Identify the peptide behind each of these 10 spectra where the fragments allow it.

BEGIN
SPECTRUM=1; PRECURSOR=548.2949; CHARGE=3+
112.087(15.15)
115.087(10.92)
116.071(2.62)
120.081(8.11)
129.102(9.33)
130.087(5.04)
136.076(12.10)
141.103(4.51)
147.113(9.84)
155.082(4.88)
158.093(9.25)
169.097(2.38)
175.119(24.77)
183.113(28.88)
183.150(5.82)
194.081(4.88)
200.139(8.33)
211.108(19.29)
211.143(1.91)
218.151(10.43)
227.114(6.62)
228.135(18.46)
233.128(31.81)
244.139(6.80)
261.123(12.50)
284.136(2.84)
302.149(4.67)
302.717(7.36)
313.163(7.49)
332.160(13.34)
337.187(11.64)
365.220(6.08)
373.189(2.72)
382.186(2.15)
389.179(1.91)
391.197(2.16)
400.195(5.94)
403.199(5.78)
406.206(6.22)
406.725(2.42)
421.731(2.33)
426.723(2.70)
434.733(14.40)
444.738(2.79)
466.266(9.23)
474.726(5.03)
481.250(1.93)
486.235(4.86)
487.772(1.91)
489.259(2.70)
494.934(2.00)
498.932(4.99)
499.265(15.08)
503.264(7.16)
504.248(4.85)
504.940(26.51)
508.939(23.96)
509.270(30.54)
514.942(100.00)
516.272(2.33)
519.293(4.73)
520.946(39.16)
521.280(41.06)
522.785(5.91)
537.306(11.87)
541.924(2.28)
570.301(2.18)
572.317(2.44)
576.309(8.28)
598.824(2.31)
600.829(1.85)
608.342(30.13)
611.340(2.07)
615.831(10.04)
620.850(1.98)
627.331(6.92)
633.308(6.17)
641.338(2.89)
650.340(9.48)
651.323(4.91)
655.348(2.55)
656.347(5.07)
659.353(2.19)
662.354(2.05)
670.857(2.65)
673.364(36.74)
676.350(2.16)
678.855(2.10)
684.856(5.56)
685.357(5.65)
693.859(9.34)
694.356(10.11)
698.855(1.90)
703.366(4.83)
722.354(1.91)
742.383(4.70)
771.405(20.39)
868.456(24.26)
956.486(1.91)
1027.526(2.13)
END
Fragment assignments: nothing assigned
Match: no confident match

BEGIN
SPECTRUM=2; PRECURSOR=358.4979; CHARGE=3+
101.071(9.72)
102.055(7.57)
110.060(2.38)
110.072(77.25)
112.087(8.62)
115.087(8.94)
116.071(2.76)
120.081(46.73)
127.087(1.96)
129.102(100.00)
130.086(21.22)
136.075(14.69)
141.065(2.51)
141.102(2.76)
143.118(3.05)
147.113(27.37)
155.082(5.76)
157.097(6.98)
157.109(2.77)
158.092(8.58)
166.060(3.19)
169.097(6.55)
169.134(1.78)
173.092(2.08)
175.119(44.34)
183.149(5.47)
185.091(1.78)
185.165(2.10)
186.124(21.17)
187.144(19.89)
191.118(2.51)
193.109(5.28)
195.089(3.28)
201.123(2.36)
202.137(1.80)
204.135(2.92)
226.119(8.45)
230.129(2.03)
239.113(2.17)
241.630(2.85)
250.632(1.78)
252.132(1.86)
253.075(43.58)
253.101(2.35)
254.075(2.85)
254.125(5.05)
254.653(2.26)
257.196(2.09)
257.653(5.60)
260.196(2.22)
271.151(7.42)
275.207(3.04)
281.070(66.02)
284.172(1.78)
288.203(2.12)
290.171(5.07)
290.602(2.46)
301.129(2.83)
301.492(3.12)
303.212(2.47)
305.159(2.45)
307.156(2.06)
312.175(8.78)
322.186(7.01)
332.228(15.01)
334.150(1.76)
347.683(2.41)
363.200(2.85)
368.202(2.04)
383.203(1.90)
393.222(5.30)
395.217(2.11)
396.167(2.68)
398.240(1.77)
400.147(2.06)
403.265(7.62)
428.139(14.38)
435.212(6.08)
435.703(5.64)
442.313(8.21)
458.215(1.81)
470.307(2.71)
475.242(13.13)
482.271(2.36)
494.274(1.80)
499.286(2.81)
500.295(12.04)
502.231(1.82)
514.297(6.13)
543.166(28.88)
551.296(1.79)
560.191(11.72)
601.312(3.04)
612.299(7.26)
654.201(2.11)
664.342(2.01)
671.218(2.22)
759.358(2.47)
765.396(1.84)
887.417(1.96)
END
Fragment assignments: nothing assigned
Match: unknown

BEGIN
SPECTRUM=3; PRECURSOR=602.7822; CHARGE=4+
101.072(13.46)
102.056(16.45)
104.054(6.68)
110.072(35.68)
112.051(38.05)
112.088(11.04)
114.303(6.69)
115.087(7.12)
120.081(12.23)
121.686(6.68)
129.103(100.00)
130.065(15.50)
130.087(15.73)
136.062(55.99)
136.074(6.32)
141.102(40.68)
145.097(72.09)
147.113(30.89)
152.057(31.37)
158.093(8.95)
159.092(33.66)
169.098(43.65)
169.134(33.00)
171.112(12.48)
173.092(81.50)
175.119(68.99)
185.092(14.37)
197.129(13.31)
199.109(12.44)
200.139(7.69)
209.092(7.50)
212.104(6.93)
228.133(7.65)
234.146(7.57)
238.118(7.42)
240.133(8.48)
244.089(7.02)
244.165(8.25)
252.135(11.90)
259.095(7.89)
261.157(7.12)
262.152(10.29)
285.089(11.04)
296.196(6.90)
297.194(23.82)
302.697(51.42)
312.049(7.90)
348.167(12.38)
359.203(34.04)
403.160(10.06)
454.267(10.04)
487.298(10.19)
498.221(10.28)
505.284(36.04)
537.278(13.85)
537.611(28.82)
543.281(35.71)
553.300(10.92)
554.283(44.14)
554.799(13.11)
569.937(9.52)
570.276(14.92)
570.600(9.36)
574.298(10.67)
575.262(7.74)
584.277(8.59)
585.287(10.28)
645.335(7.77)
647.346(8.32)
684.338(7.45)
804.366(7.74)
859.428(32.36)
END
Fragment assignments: nothing assigned
Match: no peptide assigned

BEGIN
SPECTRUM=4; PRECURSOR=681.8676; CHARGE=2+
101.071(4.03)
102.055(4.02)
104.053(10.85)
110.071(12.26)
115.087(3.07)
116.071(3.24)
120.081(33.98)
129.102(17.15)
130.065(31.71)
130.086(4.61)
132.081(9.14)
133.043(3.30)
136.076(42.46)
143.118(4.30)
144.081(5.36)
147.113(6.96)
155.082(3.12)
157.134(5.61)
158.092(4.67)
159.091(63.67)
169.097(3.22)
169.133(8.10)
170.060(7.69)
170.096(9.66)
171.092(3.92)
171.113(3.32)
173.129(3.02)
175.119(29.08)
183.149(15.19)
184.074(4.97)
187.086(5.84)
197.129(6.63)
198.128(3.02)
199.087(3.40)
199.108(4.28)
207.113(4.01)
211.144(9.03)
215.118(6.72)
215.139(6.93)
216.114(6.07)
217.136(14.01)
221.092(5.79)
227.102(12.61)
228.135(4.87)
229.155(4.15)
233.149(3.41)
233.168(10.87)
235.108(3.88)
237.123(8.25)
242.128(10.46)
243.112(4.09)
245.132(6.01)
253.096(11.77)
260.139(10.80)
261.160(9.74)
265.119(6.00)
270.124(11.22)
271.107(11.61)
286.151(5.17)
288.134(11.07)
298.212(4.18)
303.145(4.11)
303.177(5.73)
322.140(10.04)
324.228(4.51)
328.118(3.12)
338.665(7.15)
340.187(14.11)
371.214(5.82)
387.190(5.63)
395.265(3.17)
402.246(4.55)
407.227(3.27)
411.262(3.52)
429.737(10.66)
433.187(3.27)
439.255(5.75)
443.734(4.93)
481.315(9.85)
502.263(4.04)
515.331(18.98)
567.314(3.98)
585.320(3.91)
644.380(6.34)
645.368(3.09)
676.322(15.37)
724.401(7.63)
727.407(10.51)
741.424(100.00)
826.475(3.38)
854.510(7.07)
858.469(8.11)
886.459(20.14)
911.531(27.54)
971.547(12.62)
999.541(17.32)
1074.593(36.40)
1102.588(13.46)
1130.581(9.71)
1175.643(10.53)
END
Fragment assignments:
175.119  y1+ +R
303.177  y2+ +Q
402.246  y3+ +V
515.331  y4+ +L
741.424  y6+ +PE
371.214  y6++
854.510  y7+ +L
911.531  y8+ +G
1074.593  y9+ +Y
1175.643  y10+ +T
288.134  b2+ +WT
158.092  y1-NH3+
286.151  y2-NH3+
724.401  y6-NH3+
270.124  b2-H2O+
433.187  b3-H2O+
260.139  a2+
322.140  TYG internal
340.187  LPE internal
439.255  PELV internal
567.314  PELVQ internal
101.071  imm Q
102.055  imm E
136.076  imm Y
159.091  imm W
Match: WTYGLPELVQR at M+1
Estimated probability: 0.90
Also possible: none in contention
Bond coverage: 9 of 10
Residues the ladder does not order: P6-E7

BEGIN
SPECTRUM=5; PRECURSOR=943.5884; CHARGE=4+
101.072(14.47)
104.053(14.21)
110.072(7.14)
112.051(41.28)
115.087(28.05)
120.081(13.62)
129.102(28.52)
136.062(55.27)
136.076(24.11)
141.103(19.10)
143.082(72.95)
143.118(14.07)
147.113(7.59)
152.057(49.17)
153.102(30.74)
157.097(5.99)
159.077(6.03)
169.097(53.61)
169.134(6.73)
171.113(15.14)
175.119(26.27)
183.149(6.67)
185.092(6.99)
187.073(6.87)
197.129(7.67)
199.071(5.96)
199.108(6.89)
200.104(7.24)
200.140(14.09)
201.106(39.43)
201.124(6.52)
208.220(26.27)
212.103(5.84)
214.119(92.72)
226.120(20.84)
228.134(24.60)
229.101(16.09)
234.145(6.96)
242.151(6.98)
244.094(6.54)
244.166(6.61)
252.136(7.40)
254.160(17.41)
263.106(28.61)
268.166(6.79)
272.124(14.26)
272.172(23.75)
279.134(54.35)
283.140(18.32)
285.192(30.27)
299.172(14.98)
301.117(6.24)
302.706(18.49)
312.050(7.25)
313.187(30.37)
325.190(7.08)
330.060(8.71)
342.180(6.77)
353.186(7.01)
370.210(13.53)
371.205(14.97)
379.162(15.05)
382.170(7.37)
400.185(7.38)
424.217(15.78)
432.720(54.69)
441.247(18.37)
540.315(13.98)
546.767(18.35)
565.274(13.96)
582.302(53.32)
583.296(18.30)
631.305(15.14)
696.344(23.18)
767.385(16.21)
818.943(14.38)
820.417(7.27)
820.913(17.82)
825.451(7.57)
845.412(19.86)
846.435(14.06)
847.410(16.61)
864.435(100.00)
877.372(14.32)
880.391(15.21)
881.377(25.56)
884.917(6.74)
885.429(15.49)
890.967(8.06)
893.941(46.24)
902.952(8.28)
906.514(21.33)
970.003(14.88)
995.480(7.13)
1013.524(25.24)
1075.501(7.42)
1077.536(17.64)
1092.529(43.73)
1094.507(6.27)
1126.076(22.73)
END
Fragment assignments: nothing assigned
Match: not identified

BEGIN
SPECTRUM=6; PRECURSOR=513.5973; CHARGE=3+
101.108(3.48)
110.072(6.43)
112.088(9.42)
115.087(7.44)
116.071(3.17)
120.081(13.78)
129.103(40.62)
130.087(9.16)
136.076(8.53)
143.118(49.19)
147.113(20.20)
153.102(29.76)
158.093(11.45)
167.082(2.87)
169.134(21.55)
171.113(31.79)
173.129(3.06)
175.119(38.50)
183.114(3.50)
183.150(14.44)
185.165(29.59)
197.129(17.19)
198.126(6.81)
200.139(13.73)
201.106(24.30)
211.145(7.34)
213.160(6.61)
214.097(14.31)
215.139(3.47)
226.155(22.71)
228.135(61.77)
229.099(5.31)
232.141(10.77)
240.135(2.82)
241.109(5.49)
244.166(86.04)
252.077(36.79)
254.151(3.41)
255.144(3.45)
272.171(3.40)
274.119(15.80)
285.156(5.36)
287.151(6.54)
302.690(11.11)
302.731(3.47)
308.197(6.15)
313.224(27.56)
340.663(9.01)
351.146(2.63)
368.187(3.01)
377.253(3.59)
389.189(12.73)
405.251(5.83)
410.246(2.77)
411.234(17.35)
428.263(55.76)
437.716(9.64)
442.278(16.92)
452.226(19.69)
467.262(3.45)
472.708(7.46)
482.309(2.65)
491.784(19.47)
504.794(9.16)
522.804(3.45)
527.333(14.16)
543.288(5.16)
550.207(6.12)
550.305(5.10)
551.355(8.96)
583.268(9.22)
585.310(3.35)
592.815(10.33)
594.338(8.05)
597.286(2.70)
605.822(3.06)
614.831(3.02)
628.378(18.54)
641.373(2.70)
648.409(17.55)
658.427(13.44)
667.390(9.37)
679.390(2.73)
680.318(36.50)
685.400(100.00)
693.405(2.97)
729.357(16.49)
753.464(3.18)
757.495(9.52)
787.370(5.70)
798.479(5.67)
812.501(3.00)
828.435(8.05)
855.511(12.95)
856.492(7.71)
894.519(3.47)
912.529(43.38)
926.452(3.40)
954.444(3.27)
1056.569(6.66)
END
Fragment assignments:
147.113  y1+ +K
244.166  y2+ +P
551.355  y5+ +PPI
648.409  y6+ +P
211.145  b2+ +IP
129.103  y1-H2O+
130.087  y1-NH3+
226.155  y2-H2O+
183.150  a2+
101.108  imm K
112.088  imm R-NH3
Match: IPMPRDT[+79.9663]PPPIPK
Estimated probability: 0.50
Also possible: none in contention

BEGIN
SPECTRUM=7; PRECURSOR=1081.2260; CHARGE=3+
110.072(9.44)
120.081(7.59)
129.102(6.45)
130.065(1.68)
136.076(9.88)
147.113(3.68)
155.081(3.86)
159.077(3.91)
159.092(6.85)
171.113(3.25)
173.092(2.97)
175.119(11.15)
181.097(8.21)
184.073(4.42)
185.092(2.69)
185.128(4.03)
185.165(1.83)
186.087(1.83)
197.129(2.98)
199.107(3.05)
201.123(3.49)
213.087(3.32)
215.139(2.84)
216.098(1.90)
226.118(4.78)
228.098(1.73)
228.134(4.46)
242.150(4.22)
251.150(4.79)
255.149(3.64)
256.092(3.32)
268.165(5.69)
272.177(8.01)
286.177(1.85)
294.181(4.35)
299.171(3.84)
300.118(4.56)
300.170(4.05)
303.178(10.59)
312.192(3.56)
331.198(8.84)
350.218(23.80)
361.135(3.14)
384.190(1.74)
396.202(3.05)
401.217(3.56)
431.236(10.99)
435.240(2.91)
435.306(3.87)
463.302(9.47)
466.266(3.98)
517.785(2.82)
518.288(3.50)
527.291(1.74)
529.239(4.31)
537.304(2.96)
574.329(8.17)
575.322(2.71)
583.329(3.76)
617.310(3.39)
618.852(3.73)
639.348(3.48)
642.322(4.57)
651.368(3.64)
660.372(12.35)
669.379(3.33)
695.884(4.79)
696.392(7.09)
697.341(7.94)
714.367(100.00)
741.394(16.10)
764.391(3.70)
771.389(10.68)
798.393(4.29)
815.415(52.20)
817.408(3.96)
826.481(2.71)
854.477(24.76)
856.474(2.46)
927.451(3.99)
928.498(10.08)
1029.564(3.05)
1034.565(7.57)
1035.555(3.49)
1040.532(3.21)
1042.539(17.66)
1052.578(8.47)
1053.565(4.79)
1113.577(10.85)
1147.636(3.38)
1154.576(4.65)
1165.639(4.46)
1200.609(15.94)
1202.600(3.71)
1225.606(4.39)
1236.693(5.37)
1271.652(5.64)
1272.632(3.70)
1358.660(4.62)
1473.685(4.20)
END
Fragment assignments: nothing assigned
Match: not identified

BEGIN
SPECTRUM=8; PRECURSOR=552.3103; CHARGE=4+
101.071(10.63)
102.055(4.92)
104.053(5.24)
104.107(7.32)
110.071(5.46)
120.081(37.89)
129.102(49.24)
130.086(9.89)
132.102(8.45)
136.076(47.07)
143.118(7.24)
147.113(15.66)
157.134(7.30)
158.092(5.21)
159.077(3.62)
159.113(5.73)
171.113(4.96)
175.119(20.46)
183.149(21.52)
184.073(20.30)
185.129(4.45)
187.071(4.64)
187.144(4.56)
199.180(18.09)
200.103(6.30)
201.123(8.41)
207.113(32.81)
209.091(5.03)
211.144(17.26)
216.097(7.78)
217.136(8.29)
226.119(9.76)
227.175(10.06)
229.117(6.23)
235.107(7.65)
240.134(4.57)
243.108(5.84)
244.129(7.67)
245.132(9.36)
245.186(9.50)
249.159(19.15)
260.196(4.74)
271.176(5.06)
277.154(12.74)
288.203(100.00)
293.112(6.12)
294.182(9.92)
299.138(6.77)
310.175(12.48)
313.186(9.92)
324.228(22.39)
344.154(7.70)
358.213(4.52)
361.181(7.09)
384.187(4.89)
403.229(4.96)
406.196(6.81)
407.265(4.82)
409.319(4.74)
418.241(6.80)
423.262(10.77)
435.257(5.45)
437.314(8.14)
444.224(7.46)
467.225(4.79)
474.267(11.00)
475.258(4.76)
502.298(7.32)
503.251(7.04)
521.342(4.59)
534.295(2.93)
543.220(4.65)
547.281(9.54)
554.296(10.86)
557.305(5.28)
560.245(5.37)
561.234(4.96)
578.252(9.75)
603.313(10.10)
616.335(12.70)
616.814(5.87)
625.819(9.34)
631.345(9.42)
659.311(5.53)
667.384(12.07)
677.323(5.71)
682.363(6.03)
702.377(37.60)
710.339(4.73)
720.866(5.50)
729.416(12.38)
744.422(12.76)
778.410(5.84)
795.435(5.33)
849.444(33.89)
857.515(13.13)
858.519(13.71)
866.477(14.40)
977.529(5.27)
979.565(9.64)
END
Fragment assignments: nothing assigned
Match: no reliable match

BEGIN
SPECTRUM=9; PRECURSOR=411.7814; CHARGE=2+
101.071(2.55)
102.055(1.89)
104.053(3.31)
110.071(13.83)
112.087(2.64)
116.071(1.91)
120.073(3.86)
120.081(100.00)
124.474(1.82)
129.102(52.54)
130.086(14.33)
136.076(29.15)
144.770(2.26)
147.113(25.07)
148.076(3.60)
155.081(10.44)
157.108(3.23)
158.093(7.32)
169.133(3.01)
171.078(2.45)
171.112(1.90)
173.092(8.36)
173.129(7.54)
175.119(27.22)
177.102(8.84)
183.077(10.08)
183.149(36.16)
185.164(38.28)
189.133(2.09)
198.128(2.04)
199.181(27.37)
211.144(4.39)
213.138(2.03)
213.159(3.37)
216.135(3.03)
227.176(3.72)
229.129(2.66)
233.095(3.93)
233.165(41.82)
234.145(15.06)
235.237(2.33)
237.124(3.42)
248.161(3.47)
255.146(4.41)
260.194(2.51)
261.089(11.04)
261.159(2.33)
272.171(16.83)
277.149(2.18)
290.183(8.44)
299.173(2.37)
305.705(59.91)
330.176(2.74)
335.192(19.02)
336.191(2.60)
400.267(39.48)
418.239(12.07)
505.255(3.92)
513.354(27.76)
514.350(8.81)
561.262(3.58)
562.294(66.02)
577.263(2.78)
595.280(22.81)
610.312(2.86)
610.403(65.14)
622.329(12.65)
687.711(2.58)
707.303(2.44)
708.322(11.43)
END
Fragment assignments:
175.119  y1+ +R
272.171  y2+ +P
400.267  y3+ +K
513.354  y4+ +I
610.403  y5+ +P
305.705  y5++
213.159  b2+ +LV
157.108  y1-H2O+
158.093  y1-NH3+
255.146  y2-NH3+
185.164  a2+
112.087  imm R-NH3
Match: LVPIKPR
Estimated probability: 0.80
Also possible: none in contention

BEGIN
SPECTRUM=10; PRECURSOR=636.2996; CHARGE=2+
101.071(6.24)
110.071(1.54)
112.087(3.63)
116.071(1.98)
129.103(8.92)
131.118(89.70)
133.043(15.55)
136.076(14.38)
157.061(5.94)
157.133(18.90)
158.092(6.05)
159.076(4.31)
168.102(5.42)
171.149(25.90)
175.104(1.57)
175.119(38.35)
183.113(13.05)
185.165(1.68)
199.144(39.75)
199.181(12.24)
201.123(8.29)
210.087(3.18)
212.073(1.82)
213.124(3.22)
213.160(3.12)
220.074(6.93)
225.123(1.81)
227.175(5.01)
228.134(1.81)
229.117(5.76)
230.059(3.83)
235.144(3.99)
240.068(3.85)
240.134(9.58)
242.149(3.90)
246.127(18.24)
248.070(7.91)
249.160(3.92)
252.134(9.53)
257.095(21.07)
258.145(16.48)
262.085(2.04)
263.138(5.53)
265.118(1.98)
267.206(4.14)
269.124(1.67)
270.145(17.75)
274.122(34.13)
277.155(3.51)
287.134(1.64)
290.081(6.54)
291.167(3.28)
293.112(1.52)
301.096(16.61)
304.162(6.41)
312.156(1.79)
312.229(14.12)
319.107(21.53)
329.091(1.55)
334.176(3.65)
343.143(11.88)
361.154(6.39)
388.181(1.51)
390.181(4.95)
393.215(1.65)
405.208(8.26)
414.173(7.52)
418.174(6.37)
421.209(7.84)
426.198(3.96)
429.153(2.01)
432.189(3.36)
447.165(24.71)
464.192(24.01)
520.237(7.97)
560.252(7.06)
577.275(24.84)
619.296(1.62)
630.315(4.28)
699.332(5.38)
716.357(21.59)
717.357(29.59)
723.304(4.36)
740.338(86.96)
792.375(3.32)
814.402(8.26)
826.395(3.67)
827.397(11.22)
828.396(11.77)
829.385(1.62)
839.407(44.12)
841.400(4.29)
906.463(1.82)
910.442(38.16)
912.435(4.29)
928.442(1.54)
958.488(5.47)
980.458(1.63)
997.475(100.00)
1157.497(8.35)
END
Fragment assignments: nothing assigned
Match: no peptide assigned

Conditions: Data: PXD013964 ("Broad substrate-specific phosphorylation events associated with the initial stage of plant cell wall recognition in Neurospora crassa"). The biological material was derived from Neurospora crassa. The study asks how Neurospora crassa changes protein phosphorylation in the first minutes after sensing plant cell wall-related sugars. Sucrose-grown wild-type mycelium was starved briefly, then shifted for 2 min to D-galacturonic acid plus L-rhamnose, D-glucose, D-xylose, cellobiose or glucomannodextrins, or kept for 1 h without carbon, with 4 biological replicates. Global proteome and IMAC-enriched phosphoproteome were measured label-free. Proteins were cut into peptides with trypsin. Mass spectrometer: Q Exactive.